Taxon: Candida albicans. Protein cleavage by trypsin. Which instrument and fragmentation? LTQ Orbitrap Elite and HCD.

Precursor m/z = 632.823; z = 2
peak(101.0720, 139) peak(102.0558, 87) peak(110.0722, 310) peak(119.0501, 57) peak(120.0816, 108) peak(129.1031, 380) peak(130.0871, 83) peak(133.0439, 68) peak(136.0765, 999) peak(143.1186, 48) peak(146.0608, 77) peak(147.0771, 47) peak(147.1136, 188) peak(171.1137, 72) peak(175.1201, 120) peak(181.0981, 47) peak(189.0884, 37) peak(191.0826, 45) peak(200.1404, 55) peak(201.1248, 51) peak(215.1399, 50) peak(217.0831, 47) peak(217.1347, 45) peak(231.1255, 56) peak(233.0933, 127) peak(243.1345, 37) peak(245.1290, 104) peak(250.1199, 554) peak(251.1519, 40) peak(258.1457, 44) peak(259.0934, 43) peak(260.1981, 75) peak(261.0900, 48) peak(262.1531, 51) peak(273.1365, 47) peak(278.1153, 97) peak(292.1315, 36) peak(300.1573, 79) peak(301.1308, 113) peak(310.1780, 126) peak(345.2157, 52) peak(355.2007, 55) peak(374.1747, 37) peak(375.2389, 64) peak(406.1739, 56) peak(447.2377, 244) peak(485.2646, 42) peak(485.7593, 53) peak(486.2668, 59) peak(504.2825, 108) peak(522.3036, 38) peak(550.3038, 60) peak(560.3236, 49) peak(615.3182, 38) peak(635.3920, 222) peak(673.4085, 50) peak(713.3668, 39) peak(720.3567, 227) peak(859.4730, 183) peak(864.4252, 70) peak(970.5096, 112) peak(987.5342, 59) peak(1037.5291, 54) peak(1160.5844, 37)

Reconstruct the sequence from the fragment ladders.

With a charge of 2+, the precursor at m/z 632.823 amounts to 1263.631 Da as a neutral molecule.

y ladder (C-terminus first), start = water + proton (19.018):
y1 147.1136: +128.0958 = K
y2 310.1780: +163.0644 = Y
y3 447.2377: +137.0597 = H
y4 560.3236: +113.0859 = L/I
y5 673.4085: +113.0849 = L/I
y ion 859.4730: +186.0645 = a gap that fits W, or A + D, or E + G (order open)
y ion 987.5342: +128.0612 = Q
MH+ minus the last y ion: 277.10 = a gap that fits N + Y (order open)

b ions, from the N-terminus, starting at a proton (1.007):
b2 278.1153: +277.1080 = a gap that fits N + Y (order open)
b3 406.1739: +128.0586 = Q

So far the sequence reads {277.1080}Q{186.0645}LLHYK, with masses in place of the unread parts. L stands for leucine or isoleucine, which have the same mass.

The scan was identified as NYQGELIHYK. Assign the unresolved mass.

- NY: calculated 277.106, observed 277.1080
- GE: calculated 186.064, observed 186.0645
Total: 1263.625 Da calculated, 1263.631 Da from the precursor.

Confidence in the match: 0.99
Peak annotations: 147.1136 -> y1, 310.1780 -> y2, 447.2377 -> y3, 560.3236 -> y4, 673.4085 -> y5, 859.4730 -> y7, 987.5342 -> y8, 278.1153 -> b2, 406.1739 -> b3, 129.1031 -> y1-H2O, 130.0871 -> y1-NH3, 970.5096 -> y8-NH3, 485.2646 -> y8-H2O++, 485.7593 -> y8-NH3++, 261.0900 -> b2-NH3, 250.1199 -> a2, 215.1399 -> internal EL-CO, 243.1345 -> internal EL, 251.1519 -> internal IH, 273.1365 -> internal HY-CO, 292.1315 -> internal YQ, 300.1573 -> internal GEL, 301.1308 -> internal HY, 101.0720 -> immonium Q, 102.0558 -> immonium E, 110.0722 -> immonium H, 136.0765 -> immonium Y